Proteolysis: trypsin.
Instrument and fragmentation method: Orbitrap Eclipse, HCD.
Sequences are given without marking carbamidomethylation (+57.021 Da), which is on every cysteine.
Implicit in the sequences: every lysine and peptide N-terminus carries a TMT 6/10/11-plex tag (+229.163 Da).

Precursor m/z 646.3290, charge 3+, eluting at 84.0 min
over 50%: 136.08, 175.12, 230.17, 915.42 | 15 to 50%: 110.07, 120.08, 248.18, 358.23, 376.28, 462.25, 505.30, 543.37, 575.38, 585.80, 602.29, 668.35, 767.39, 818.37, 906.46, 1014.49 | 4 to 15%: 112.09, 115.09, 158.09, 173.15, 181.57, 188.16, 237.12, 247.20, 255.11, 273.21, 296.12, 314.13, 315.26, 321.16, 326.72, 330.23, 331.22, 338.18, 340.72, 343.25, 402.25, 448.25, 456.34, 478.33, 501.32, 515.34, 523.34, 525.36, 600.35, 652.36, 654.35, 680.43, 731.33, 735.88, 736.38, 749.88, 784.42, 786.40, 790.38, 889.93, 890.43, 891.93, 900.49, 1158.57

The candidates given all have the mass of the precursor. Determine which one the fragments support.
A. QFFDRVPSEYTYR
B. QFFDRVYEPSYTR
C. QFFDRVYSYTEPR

A fits best.

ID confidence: 0.99
Peaks accounted for: 175.12 [y1+], 338.18 [y2+], 602.29 [y4+], 731.33 [y5+], 818.37 [y6+], 915.42 [y7+], 1014.49 [y8+], 585.80 [y9++], 790.38 [y12++], 358.23 [b1+], 505.30 [b2+], 652.36 [b3+], 767.39 [b4+], 462.25 [b5++], 668.35 [b9++], 749.88 [b10++], 158.09 [y1-NH3+], 321.16 [y2-NH3+], 906.46 [b5-NH3+], 330.23 [a1+], 296.12 [int(PSE-H2O)], 314.13 [int(PSE)], 112.09 [R-NH3 immonium], 120.08 [F immonium], 136.08 [Y immonium], 230.17 [whole tag]